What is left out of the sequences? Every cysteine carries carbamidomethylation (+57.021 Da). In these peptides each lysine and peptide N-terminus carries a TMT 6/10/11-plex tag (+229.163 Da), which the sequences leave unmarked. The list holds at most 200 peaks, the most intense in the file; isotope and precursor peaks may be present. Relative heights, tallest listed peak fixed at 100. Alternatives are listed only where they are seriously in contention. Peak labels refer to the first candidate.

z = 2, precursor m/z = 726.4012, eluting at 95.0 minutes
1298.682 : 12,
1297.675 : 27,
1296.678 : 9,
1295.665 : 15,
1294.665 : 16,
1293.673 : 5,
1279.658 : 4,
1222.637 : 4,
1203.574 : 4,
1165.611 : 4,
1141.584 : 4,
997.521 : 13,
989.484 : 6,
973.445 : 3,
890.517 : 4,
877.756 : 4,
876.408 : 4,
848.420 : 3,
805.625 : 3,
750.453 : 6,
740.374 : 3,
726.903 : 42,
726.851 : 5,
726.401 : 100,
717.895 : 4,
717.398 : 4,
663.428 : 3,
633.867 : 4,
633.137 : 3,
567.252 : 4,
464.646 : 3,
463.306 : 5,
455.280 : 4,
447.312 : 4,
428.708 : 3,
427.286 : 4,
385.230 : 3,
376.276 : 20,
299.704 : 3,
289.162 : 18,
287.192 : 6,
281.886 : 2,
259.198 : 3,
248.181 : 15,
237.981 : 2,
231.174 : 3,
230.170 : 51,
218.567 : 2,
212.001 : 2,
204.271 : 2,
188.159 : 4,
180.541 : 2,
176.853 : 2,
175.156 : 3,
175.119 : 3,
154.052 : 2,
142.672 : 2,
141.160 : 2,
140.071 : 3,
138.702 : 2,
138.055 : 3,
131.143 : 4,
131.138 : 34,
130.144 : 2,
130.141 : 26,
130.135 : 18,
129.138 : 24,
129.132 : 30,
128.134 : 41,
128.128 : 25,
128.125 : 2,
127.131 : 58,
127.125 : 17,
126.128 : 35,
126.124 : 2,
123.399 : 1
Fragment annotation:
  376.28 y1
  463.31 y2
  663.43 y4
  750.45 y5
  997.52 y7
  1165.61 y9
  287.19 b1
  455.28 b3
  876.41 b7
  989.48 b8
  259.20 a1
  427.29 a3
  717.40 precursor-H2O^2+
  726.40 precursor^2+
  230.17 whole tag
  126.12 reporter ion
  126.13 reporter ion
  127.13 reporter ion
  127.13 reporter ion
  128.13 reporter ion
  128.13 reporter ion
  128.13 reporter ion
  129.13 reporter ion
  129.14 reporter ion
  130.14 reporter ion
  130.14 reporter ion
  130.14 reporter ion
  131.14 reporter ion
  131.14 reporter ion
  231.17 whole tag isotope
  717.90 precursor-H2O^2+ isotope
  726.90 precursor^2+ isotope
Assignment: GPASCSSLSK
Confidence in the match: high
Formula: C55[13C]8H108N14[15N]2O20S; Monoisotopic mass: 1450.7856 Da; Error: +1.6 ppm; Explained intensity: 73%; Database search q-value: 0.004; Protein's organism: Homo sapiens; Observed mass: 1450.788 Da; Order taken from the database: P2-A3, S4-C5

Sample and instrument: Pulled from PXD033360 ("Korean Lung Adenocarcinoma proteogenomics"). The origin of the sample is Homo sapiens. Experimental condition: material: lung tissue; clinical group: never-smoker lung adenocarcinoma without EGFR or ALK alteration; extract: tryptic peptides, high-pH reversed-phase fraction, global proteome; fraction: 2. Proteolytic enzyme: trypsin. Fragmentation: HCD; instrument: Q Exactive.